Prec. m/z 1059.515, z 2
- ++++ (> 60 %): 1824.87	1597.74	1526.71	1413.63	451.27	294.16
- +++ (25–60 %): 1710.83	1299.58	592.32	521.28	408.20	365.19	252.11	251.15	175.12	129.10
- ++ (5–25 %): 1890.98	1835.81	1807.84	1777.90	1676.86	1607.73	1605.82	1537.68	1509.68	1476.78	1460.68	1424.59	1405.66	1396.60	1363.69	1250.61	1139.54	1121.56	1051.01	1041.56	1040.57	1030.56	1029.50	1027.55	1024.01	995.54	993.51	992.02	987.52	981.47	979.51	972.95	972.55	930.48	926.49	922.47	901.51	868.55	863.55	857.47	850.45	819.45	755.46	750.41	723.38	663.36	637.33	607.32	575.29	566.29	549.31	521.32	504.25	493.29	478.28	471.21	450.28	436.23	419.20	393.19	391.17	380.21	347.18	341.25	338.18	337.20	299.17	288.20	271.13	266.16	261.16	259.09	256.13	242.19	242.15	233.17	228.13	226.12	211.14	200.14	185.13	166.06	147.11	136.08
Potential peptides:
  [+43.0058]-IHNLALNC[+57.0215]C[+57.0215]TQLADLYR - 0.99
Modifications: carbamylation on the N-terminus, carbamidomethylation on C8 and carbamidomethylation on C9
Chemical formula: C89H144N28O28S2
Calculated mass: 2117.0146 Da
From protein: Protein transport protein Sec24C (SEC24C, P53992)
Location: 824-840
Organism: Homo sapiens
Observed mass: 2117.015 Da
Order not fixed by the main ion series: T10-Q11
Matched peaks: 175.12 y1 +R | 338.18 y2 +Y | 451.27 y3 +L | 566.29 y4 +D | 637.33 y5 +A | 750.41 y6 +L | 979.51 y8 +TQ | 1139.54 y9 +C[+57.0215] | 1299.58 y10 +C[+57.0215] | 1413.63 y11 +N | 1526.71 y12 +L | 1597.74 y13 +A | 1710.83 y14 +L | 1824.87 y15 +N | 981.47 y16^2 +H | 294.16 b2 +[+43.0058]-IH | 408.20 b3 +N | 521.28 b4 +L | 592.32 b5 +A | 819.45 b7 +LN | 1396.60 y11-NH3 | 1509.68 y12-NH3 | 1807.84 y15-NH3 | 972.95 y16-NH3^2 | 391.17 b3-NH3 | 504.25 b4-NH3 | 575.29 b5-NH3 | 129.10 a1 | 266.16 a2 | 380.21 a3 | 493.29 a4 | 1051.01 prec-NH3^2 | 185.13 LA internal | 200.14 NL-CO internal | 228.13 NL internal | 242.15 QL internal | 252.11 HN internal | 299.17 NLA internal | 365.19 HNL internal | 436.23 HNLA internal | 136.08 Imm-Y

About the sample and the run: Source organism: Homo sapiens. Recorded for this sample: clinical group: histologically normal; time: adult; material: natural killer cells; extract: basic reversed-phase peptide fractionation; method: basic reversed-phase fractionation, LTQ Orbitrap Elite; fraction: 27. enzyme=trypsin. The experiment used HCD for fragmentation.